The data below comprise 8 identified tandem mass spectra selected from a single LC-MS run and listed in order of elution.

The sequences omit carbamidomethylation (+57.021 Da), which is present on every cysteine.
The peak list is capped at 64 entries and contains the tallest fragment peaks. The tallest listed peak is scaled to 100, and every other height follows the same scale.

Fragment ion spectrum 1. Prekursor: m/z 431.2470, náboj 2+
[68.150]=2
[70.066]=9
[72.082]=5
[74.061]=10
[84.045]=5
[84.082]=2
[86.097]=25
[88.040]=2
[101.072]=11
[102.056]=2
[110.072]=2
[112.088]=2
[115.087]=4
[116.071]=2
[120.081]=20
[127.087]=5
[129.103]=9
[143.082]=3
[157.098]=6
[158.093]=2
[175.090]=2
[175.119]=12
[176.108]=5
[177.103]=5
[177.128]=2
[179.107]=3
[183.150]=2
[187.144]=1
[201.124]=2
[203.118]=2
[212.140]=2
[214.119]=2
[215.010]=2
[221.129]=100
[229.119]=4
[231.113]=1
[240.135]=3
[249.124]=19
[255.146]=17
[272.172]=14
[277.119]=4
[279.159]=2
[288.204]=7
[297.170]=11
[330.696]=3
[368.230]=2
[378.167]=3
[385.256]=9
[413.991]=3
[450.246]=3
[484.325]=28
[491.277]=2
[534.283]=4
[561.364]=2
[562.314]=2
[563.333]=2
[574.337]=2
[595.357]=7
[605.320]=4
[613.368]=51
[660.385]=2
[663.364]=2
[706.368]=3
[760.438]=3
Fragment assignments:
y1: 175.12
y2: 272.17
y3: 385.26
y4: 484.33
y5: 613.37
y6: 760.44
b2: 249.12
b3: 378.17
y1-NH3: 158.09
y2-NH3: 255.15
y3-NH3: 368.23
y5-H2O: 595.36
b2-H2O: 231.11
a1: 74.06
a2: 221.13
EV-CO internal: 201.12
EV internal: 229.12
FE internal: 277.12
Imm-P: 70.07
Imm-V: 72.08
Imm-E-H2O: 84.05
Imm-L/I: 86.10
Imm-E: 102.06
Imm-R-NH3: 112.09
Imm-F: 120.08
First choice: TFEVIPR (99%)
Explained intensity: 73% | Backbone bonds with an ion: 6 of 6 | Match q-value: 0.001

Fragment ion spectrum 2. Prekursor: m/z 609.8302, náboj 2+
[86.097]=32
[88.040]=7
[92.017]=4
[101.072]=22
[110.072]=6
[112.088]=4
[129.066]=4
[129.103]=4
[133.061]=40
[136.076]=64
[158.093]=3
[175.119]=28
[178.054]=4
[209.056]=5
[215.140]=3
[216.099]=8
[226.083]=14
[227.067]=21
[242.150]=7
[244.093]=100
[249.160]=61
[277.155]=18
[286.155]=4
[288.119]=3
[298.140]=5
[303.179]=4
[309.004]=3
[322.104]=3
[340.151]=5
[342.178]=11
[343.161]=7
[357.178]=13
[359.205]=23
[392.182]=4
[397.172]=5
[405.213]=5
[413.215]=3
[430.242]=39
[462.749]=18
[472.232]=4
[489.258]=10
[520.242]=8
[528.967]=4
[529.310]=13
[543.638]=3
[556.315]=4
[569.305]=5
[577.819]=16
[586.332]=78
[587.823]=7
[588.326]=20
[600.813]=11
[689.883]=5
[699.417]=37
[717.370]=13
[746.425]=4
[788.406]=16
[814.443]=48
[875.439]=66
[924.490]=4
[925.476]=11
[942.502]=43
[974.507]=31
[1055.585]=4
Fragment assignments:
y1: 175.12
y3: 359.21
y4: 430.24
y5: 529.31
y6: 586.33
y7: 699.42
y8: 814.44
y9: 942.50
y10: 1055.59
b2: 277.16
b3: 405.21
b4: 520.24
y1-NH3: 158.09
y3-NH3: 342.18
y4-NH3: 413.22
y6-NH3: 569.31
y9-H2O: 924.49
y9-NH3: 925.48
y9-H2O^2: 462.75
a2: 249.16
LQ internal: 242.15
LQD internal: 357.18
Imm-L/I: 86.10
Imm-D: 88.04
Imm-Q: 101.07
Imm-R-NH3: 112.09
Imm-Y: 136.08
First choice: YLQDLGVAPSR (99%)
Explained intensity: 57% | Backbone bonds with an ion: 9 of 10 | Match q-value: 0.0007
Looks chimeric with: DQVSAEVWQR/2 at m/z 609.30, with b2 244.09, y2 303.18, b3 343.16, y3 489.26, y4 588.33, y5 717.37, y6 788.41, y7 875.44, y8 974.51

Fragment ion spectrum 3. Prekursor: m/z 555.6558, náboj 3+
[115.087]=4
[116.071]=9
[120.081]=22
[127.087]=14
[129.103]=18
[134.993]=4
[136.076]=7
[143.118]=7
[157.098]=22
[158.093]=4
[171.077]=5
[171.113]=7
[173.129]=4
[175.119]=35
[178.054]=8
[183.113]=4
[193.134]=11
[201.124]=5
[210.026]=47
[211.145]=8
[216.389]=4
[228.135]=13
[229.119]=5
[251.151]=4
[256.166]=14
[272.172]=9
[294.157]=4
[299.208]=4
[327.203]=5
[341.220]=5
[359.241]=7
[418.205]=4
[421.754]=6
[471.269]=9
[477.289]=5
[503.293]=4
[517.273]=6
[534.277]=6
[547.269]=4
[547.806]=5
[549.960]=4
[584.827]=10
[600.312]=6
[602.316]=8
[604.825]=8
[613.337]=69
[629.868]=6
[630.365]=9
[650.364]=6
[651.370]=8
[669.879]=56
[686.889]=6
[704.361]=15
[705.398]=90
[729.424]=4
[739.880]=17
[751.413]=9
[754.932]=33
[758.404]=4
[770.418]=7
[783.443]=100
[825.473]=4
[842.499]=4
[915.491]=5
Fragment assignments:
y1: 175.12
y3: 418.21
y4: 517.27
y6: 729.42
y8: 915.49
y10^2: 584.83
y11^2: 613.34
y12^2: 669.88
y13^2: 705.40
y14^2: 754.93
y15^2: 783.44
b2: 157.10
b3: 256.17
b4: 327.20
y1-NH3: 158.09
y11-NH3^2: 604.83
a2: 129.10
a4: 299.21
VA-CO internal: 143.12
VA internal: 171.11
EV-CO internal: 201.12
GVA internal: 228.14
EV internal: 229.12
GVAL internal: 341.22
First choice: VGVALGPRGEVLVNER (99%)
Explained intensity: 62% | Backbone bonds with an ion: 11 of 15 | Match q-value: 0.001

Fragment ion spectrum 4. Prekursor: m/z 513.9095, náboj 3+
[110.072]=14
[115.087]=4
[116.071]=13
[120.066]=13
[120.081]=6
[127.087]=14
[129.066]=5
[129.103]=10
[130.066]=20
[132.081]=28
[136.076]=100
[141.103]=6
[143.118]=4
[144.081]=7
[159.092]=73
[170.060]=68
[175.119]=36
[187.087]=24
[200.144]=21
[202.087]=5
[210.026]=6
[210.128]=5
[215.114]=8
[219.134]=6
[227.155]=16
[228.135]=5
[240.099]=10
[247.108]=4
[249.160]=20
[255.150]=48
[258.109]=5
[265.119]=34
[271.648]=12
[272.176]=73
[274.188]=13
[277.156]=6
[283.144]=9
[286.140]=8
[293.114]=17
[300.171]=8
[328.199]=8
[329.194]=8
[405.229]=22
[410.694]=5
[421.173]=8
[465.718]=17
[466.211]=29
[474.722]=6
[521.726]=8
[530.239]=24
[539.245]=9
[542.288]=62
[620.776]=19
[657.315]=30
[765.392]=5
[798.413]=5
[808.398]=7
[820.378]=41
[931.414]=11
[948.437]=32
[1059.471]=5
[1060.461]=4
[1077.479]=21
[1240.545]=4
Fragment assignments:
y1: 175.12
y2: 274.19
y3: 405.23
y4: 542.29
y4^2: 271.65
y5: 657.32
y6: 820.38
y6^2: 410.69
y7: 948.44
y7^2: 474.72
y8: 1077.48
y8^2: 539.25
y9: 1240.55
y9^2: 620.78
b2: 300.17
y7-NH3: 931.41
y7-H2O^2: 465.72
y7-NH3^2: 466.21
y8-H2O: 1059.47
y8-NH3: 1060.46
y8-H2O^2: 530.24
a2: 272.18
EQ-H2O internal: 240.10
IY-CO internal: 249.16
EQ internal: 258.11
YE-CO internal: 265.12
IY internal: 277.16
YE internal: 293.11
YEQ internal: 421.17
Imm-H: 110.07
Imm-Y: 136.08
Imm-W: 159.09
First choice: WIYEQYDHMVR (99%)
Explained intensity: 66% | Backbone bonds with an ion: 9 of 10 | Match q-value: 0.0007

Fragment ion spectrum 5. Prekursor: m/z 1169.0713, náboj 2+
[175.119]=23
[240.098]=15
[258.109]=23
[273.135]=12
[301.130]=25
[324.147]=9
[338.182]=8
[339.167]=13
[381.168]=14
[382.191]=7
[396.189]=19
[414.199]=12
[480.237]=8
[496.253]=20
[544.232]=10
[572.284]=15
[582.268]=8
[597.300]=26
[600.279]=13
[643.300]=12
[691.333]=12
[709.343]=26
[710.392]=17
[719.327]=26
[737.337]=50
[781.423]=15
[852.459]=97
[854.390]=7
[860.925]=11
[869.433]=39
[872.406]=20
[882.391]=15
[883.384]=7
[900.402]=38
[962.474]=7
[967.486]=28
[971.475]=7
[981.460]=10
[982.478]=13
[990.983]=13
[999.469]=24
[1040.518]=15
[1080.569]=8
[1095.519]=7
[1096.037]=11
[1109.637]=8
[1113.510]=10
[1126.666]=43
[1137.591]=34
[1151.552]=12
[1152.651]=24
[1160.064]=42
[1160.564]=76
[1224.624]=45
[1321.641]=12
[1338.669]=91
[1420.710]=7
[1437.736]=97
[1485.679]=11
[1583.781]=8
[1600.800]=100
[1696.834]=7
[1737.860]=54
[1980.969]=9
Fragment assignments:
y1: 175.12
y2: 338.18
y4: 496.25
y5: 597.30
y7: 781.42
y8: 852.46
y9: 967.49
y10: 1080.57
y11: 1137.59
y12: 1224.62
y13: 1338.67
y14: 1437.74
y15: 1600.80
y16: 1737.86
y16^2: 869.43
y17^2: 962.47
y18: 1980.97
y18^2: 990.98
y19^2: 1040.52
b2: 258.11
b4: 414.20
b5: 600.28
b6: 737.34
b7: 900.40
b8: 999.47
b9: 1113.51
b13: 1485.68
y13-NH3: 1321.64
y14-NH3: 1420.71
y15-NH3: 1583.78
y16-NH3^2: 860.93
y18-NH3^2: 982.48
y20-NH3^2: 1096.04
b2-H2O: 240.10
b3-H2O: 339.17
b4-H2O: 396.19
b5-H2O: 582.27
b6-H2O: 719.33
b7-H2O: 882.39
b8-H2O: 981.46
a5: 572.28
a6: 709.34
a7: 872.41
a8: 971.48
parent-H2O^2: 1160.06
parent-NH3^2: 1160.56
HY-CO internal: 273.14
HY internal: 301.13
WH internal: 324.15
GWH internal: 381.17
VGWH internal: 480.24
GWHY internal: 544.23
First choice: EQVGWHYVNSGIDAALTGTYR (99%)
Explained intensity: 89% | Backbone bonds with an ion: 17 of 20 | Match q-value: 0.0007

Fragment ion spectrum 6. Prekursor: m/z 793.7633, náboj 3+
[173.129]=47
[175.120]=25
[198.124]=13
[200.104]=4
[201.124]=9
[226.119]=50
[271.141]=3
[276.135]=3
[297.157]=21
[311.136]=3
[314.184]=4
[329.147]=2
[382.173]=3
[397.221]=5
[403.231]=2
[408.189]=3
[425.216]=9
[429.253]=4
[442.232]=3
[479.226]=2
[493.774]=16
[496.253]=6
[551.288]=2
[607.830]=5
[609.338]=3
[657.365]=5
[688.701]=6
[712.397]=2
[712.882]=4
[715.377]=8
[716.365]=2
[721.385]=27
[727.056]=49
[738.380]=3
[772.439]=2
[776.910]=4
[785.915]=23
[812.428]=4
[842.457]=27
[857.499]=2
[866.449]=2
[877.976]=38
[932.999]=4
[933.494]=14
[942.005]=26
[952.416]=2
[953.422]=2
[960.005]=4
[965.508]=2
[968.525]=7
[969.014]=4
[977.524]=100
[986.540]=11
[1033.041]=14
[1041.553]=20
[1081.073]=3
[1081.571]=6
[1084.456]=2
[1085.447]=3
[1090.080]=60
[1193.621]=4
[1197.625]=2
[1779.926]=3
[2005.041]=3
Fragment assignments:
y1: 175.12
y3: 403.23
y7: 857.50
y7^2: 429.25
y8: 986.54
y8^2: 493.77
y9^2: 551.29
y10^2: 607.83
y11^2: 657.37
y13^2: 785.92
y14^2: 842.46
y15^2: 877.98
y16^2: 942.01
y17^2: 977.52
y18^2: 1041.55
y19^2: 1090.08
y19^3: 727.06
b2: 201.12
y8-H2O: 968.53
y10-NH3: 1197.63
y12-NH3^2: 712.88
y13-H2O^2: 776.91
y16-H2O^2: 933.00
y16-NH3^2: 933.49
y17-NH3^2: 969.01
y18-NH3^2: 1033.04
y19-H2O^2: 1081.07
y19-NH3^2: 1081.57
a2: 173.13
PQ-CO internal: 198.12
QA internal: 200.10
PQ internal: 226.12
AQA internal: 271.14
PQA internal: 297.16
PQAQ internal: 425.22
QALE internal: 442.23
PQAQA internal: 496.25
PQAQAL internal: 609.34
First choice: TVPQAQALEQVLDEQGIRLDR (99%)
Explained intensity: 86% | Backbone bonds with an ion: 14 of 20 | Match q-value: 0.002

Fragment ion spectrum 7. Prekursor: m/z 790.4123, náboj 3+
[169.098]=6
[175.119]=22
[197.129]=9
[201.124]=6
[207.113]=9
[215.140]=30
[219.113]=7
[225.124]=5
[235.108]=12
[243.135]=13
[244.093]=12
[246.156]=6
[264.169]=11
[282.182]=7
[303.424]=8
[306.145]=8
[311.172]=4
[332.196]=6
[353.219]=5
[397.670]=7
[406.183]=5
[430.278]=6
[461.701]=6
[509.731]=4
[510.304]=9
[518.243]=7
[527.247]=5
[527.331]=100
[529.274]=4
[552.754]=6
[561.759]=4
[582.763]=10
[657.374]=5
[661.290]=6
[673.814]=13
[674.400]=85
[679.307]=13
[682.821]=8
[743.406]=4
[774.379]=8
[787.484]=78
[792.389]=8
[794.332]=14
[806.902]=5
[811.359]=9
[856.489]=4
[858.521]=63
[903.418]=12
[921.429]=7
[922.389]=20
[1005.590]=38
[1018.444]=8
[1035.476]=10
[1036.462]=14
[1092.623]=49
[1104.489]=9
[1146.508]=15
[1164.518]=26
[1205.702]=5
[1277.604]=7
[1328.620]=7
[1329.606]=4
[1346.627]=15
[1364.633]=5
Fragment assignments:
y1: 175.12
y2: 246.16
y4: 430.28
y5: 527.33
y5^2: 264.17
y6: 674.40
y7: 787.48
y8: 858.52
y9: 1005.59
y10: 1092.62
y11: 1205.70
b2: 243.14
b6: 679.31
b7: 792.39
b8: 921.43
b9: 1036.46
b10: 1164.52
b10^2: 582.76
b11: 1277.60
b12: 1364.63
b12^2: 682.82
y5-NH3: 510.30
y6-NH3: 657.37
b2-H2O: 225.12
b6-H2O: 661.29
b7-H2O: 774.38
b8-H2O: 903.42
b9-H2O: 1018.44
b9-H2O^2: 509.73
b10-H2O: 1146.51
b12-H2O: 1346.63
b12-H2O^2: 673.81
a2: 215.14
PA internal: 169.10
SL internal: 201.12
SF-CO internal: 207.11
FA internal: 219.11
SF internal: 235.11
DQ internal: 244.09
PAI internal: 282.18
SFA internal: 306.15
FAL internal: 332.20
PAIA internal: 353.22
First choice: ELPDHSLEDQLSFALFPAIAR (99%)
Explained intensity: 84% | Backbone bonds with an ion: 15 of 20 | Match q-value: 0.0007

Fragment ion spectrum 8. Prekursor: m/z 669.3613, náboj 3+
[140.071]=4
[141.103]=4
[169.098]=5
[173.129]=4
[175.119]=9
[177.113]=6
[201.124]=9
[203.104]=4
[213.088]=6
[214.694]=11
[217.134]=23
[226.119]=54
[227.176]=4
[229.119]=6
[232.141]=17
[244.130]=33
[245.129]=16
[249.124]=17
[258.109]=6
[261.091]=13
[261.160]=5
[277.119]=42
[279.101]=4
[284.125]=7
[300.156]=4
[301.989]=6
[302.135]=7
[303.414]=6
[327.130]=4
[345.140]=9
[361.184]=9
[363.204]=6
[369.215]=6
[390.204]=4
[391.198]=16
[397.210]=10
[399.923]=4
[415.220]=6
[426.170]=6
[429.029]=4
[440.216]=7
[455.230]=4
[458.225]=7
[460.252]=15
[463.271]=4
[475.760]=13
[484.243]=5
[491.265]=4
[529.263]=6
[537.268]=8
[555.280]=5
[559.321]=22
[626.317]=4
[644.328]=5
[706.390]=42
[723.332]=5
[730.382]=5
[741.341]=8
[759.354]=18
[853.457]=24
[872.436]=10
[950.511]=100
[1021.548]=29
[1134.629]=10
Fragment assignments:
y1: 175.12
y2: 232.14
y3: 361.18
y4: 460.25
y5: 559.32
y6: 706.39
y7: 853.46
y8: 950.51
y8^2: 475.76
y9: 1021.55
y10: 1134.63
b3: 302.14
b4: 415.22
b7: 644.33
b8: 759.35
b9: 872.44
b2-H2O: 213.09
b3-H2O: 284.13
b4-H2O: 397.21
b5-H2O: 484.24
b6-H2O: 555.28
b7-H2O: 626.32
b8-H2O: 741.34
a2: 203.10
AP-CO internal: 141.10
AP internal: 169.10
LS-CO internal: 173.13
LS internal: 201.12
PF-CO internal: 217.13
LI internal: 227.18
DL internal: 229.12
PF internal: 245.13
AAD internal: 258.11
ADL internal: 300.16
SAAD internal: 345.14
PFFV internal: 491.27
First choice: ETALSAADLIAPFFVVEGR (99%)
Explained intensity: 62% | Backbone bonds with an ion: 14 of 18 | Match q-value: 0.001

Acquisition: Sample origin: Candidatus Nitrospira inopinata. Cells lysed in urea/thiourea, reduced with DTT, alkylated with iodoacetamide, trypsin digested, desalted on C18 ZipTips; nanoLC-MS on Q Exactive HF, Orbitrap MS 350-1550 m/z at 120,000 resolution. The sample was digested using trypsin. The instrument in this experiment was Q Exactive HF; ions were fragmented by HCD.